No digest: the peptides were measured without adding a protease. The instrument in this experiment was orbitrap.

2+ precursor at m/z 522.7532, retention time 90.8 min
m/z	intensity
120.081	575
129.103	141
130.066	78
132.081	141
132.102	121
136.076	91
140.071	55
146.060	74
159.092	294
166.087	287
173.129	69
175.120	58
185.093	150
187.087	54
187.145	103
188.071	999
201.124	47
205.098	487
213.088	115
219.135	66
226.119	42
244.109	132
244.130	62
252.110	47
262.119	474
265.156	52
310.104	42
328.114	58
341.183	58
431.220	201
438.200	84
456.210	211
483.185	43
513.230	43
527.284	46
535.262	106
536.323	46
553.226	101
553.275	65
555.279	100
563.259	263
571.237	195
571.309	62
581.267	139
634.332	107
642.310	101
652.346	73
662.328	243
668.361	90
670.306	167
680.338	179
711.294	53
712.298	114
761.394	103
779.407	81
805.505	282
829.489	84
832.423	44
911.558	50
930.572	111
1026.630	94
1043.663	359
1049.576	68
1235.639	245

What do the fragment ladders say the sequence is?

A precursor at m/z 522.7532 with charge 2+ means a neutral mass of 1043.492 Da.

y ladder from the C-terminus, baseline water + proton = 19.018:
y1 205.098: +186.080 = W
y2 262.119: +57.021 = G
y 832.423: +570.304 = a stretch that the mass alone does not identify
The gap from the last y ion to the whole peptide (MH+) is 212.08, which corresponds to possibly D + P (order not shown)

b series, read from the N-terminus, beginning at a proton (1.007):
b2 213.088: +212.081 = possibly D + P (order not shown)
b3 328.114: +115.026 = D
b4 456.210: +128.096 = K
b5 571.237: +115.027 = D
b6 670.306: +99.069 = V
Remainder from the last b ion to MH+ minus water: 356.18 = a stretch that the mass alone does not identify

From b 670.306, y 262.119 and the neutral mass: 113.08 = L/I

These singly charged ions give only part of the sequence: [212.081 Da]DKDVLGW. Each L may be isoleucine.

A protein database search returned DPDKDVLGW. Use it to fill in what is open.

Gap 212.081 -> DP (212.080)
Whole peptide: calculated 1043.492 Da, measured 1043.492.

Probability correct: 99%
Interpreted peaks: immonium W (159.09), a2 (185.09), y1-H2O (187.09), y1 (205.10), b2 (213.09), y2-H2O (244.11), y2 (262.12), b3-H2O (310.10), b3 (328.11), int(PDK) (341.18), b4-H2O (438.20), b4 (456.21), b5-H2O (553.23), int(PDKDV) (555.28), b5 (571.24), a6 (642.31), int(PDKDVL) (668.36), b6 (670.31), y7 (832.42)